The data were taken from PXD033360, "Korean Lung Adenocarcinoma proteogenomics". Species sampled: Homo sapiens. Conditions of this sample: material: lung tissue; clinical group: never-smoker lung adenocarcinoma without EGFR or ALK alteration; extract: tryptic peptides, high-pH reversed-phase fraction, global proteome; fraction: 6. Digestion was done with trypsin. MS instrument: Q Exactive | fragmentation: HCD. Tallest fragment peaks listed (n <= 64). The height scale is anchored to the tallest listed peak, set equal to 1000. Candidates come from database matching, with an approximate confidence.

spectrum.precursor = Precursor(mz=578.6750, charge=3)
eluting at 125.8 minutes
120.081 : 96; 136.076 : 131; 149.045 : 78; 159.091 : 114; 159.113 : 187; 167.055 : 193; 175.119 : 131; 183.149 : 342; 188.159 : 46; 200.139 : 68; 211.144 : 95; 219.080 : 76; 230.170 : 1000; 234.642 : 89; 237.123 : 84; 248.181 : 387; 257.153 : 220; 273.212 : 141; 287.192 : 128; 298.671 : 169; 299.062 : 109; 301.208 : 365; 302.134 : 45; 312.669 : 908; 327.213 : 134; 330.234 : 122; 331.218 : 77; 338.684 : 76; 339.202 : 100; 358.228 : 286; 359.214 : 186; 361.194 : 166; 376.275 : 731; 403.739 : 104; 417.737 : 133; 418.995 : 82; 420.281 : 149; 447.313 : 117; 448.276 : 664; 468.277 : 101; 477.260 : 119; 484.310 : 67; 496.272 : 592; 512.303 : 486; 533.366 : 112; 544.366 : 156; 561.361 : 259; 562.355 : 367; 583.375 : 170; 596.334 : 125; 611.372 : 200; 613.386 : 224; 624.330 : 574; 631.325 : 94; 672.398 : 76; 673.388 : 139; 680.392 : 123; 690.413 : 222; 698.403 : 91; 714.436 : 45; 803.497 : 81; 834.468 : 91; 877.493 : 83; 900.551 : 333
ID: (tmt)-EHQPLPIQWK(tmt)
Probability: 99%
Lower-ranked matches: none in contention
Modifications: a TMT 6/10/11-plex tag on the N-terminus and a TMT 6/10/11-plex tag on K10
Elemental formula: C76[13C]8H130N18[15N]2O19
Species: Homo sapiens
Observed mass: 1733.003 Da
Peak annotations: 230.170 intact tag; 312.669 b3^2+; 376.275 y1; 496.272 b2; 624.330 b3; 562.355 y2; 900.551 y5; 690.413 y3; 359.214 b1; 361.194 b4^2+; 673.388 y3-17; 417.737 b5^2+; 596.334 a3; 159.091 Imm-W; 468.277 a2; 339.202 internal-QPL; 834.468 b5; 803.497 y4; 331.218 a1; 672.398 y3-18